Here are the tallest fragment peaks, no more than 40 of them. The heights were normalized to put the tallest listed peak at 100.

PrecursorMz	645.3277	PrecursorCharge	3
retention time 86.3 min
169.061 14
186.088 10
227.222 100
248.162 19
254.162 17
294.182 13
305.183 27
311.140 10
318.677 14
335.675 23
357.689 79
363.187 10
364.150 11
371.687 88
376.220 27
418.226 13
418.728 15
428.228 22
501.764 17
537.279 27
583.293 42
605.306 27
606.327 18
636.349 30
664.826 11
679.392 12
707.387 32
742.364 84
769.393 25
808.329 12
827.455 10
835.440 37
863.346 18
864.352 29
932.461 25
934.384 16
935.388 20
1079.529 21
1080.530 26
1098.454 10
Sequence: TERAFHIFYYMVAGTK
Conf.: near certain, 99%
PTMs: none
Theoretical neutral mass: 1932.9556 Da
Share of listed intensity explained: 46%
Measured neutral mass: 1932.961 Da
Residues the ladder does not order: T1-F5, M11-V12, T15-K16
Interpreted peaks:
169.061 14 (n/a)
186.088 10 (n/a)
227.222 100 (n/a)
248.162 19 (y2)
254.162 17 (n/a)
294.182 13 (n/a)
305.183 27 (y3)
311.140 10 (int FY)
318.677 14 (n/a)
335.675 23 (n/a)
357.689 79 (n/a)
363.187 10 (n/a)
364.150 11 (n/a)
371.687 88 (b6(2+))
376.220 27 (y4)
418.226 13 (n/a)
418.728 15 (n/a)
428.228 22 (b7(2+))
501.764 17 (b8(2+))
537.279 27 (n/a)
583.293 42 (b9(2+))
605.306 27 (b5)
606.327 18 (y6)
636.349 30 (n/a)
664.826 11 (b10(2+))
679.392 12 (n/a)
707.387 32 (n/a)
742.364 84 (b6)
769.393 25 (y7)
808.329 12 (n/a)
827.455 10 (n/a)
835.440 37 (n/a)
863.346 18 (n/a)
864.352 29 (n/a)
932.461 25 (y8)
934.384 16 (n/a)
935.388 20 (n/a)
1079.529 21 (y9)
1080.530 26 (y9 isotope)
1098.454 10 (n/a)

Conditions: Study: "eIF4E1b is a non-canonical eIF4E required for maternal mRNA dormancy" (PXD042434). The sample is from Danio rerio. The proteins were cleaved with trypsin. Ions fragmented via HCD.